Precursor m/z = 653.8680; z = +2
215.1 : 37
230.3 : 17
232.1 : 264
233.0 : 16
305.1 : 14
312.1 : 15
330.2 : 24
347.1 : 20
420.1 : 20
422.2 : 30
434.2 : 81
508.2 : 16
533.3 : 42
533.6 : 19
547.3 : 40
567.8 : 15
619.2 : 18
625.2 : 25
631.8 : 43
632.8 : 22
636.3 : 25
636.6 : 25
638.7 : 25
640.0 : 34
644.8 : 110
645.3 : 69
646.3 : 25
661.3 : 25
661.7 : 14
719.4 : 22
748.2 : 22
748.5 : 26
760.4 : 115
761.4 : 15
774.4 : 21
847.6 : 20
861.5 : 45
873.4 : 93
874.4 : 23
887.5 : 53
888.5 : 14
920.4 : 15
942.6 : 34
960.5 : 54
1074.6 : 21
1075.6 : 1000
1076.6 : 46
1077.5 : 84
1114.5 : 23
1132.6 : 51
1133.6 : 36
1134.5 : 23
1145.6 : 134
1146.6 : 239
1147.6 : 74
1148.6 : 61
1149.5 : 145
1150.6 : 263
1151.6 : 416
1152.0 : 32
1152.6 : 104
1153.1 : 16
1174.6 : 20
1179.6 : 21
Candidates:
1. (tmtpro)-EVQVTVDGR, probability 0.99
PTMs: a TMTpro tag on the N-terminus; Calculated mass: 1305.7213 Da; Precursor error: +0.1 ppm; Explained intensity: 49%; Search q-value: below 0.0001; Protein's organism: Streptomyces formicae; Observed mass: 1305.721 Da
What each peak is: 232.1 = y2, 347.1 = y3, 547.3 = y5, 774.4 = y7, 873.4 = y8, 434.2 = b1, 533.3 = b2, 661.3 = b3, 760.4 = b4, 861.5 = b5, 960.5 = b6, 1075.6 = b7, 1132.6 = b8, 215.1 = y2-NH3, 330.2 = y3-NH3, 942.6 = b6-H2O, 1114.5 = b8-H2O, 644.8 = prec-H2O++, 761.4 = b4 M+1, 874.4 = y8 M+1, 1076.6 = b7 M+1, 1133.6 = b8 M+1

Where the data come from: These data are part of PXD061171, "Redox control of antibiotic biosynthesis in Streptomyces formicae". The sample under study is from Streptomyces formicae. Sample conditions: material: whole-cell biomass; medium: SFM agar; time: 5 days growth. Peptides were produced with trypsin as the protease. Acquisition: CID on Orbitrap Eclipse. Fragment tolerance: 0.5 m/z.